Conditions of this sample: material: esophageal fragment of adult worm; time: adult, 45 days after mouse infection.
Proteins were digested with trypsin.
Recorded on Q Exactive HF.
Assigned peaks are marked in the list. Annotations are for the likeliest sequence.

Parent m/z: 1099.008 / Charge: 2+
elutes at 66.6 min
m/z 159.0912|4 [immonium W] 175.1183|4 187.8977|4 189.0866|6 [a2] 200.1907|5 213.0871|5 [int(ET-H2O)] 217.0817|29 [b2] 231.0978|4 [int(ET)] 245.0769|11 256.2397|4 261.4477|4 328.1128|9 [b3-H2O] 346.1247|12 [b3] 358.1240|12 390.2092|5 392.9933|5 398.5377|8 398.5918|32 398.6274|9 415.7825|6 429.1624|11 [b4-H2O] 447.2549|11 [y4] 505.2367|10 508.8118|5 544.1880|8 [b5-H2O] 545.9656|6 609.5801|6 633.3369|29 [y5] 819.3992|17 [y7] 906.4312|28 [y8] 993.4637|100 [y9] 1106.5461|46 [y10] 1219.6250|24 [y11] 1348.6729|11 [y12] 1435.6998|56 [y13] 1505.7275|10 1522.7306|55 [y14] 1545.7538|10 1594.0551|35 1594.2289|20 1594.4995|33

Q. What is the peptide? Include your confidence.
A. SEETDLSSELLSSGEWQTAK [firm]